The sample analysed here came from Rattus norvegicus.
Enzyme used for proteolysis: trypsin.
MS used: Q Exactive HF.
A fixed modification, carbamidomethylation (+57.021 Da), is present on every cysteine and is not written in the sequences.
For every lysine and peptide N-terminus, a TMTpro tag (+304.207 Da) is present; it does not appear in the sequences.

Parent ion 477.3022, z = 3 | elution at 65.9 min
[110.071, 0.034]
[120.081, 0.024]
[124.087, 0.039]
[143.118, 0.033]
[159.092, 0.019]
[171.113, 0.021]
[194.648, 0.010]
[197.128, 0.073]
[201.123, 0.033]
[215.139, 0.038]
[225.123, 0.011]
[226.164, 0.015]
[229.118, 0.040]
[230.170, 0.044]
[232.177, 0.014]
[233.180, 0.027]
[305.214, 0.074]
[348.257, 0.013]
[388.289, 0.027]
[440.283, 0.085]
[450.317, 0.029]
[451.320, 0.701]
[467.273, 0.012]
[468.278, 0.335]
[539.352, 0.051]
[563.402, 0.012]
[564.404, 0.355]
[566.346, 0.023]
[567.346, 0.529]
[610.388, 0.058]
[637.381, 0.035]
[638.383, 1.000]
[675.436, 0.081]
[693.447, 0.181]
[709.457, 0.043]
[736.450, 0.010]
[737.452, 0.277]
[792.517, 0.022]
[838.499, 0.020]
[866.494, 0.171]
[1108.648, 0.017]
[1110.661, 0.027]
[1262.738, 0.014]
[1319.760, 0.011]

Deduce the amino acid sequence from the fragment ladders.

The precursor sits at m/z 477.3022 with charge 3+, so the neutral mass is 1428.885 Da.

y-ion series, C-terminus onward, starting at 19.018 (water plus a proton):
y1 451.320: +432.302 = K(+304.21)
y2 564.404: +113.084 = L/I
y3 693.447: +129.043 = E
y4 792.517: +99.070 = V
From: last y ion; to: whole peptide (MH+); difference: 637.38 = a gap (residues unknown)

b series, N-terminal residue first, counted from a proton (1.007):
b1 468.278: +467.271 = Y with the terminal +304.21
b2 567.346: +99.068 = V
b3 638.383: +71.037 = A
b4 737.452: +99.069 = V
b5 866.494: +129.042 = E
How far from the last b ion to MH+ minus water? 545.39 = a gap that fits K(+304.21) + L/I (order open)

Assigned peptide YVAVELK, theoretical mass 1428.884 Da. These steps cannot tell L from I.

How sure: 0.99
What each peak is: 451.320 y(1); 226.164 y(1)²⁺; 564.404 y(2); 693.447 y(3); 792.517 y(4); 468.278 b(1); 567.346 b(2); 638.383 b(3); 737.452 b(4); 866.494 b(5); 675.436 y(3)-H2O; 440.283 a(1); 539.352 a(2); 610.388 a(3); 709.457 a(4); 838.499 a(5); 143.118 int. VA-CO; 171.113 int. VA; 201.123 int. VE-CO; 229.118 int. VE; 305.214 cleaved tag